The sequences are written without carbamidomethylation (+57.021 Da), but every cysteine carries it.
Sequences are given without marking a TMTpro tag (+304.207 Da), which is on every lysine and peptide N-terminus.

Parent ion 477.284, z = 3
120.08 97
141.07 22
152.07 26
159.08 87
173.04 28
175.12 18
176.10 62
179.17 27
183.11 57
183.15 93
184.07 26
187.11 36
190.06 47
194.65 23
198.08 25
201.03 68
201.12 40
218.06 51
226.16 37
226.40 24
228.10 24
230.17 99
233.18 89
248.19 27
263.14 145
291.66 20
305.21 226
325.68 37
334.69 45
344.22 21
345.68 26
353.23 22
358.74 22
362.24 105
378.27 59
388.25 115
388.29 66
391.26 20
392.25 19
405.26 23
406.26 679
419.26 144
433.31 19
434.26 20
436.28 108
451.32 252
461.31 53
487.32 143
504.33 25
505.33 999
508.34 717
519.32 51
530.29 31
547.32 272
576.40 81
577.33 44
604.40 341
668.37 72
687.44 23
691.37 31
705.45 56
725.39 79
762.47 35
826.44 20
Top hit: TVVTGCGK, 99%
Calculated mass: 1428.8256 Da | Bonds covered: 7 of 7 | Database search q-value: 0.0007 | Protein: CD151 antigen (Cd151, Q9QZA6) | Residues: 187-194 | Precursor neutral mass: 1428.830 Da | Order taken from the database: none
Assignments:
505.33 → b2+
508.34 → y2+
406.26 → b1+
604.40 → b3+
451.32 → y1+
305.21 → tag ion
487.32 → b2-H2O+
159.08 → internal-TG
576.40 → a3+
725.39 → y4+
668.37 → y3+
378.27 → a1+
183.11 → internal-VT-H2O
705.45 → b4+
218.06 → internal-GC
190.06 → internal-GC-CO
334.69 → y3++
201.12 → internal-VT
226.16 → y1++
762.47 → b5+
687.44 → b4-H2O+
141.07 → internal-TG-H2O
826.44 → y5+
433.31 → y1-H2O+

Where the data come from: This one is from Rattus norvegicus. Experimental condition: material: whole brain. The sample was digested using trypsin. The instrument was Orbitrap Fusion, and the fragmentation method was HCD.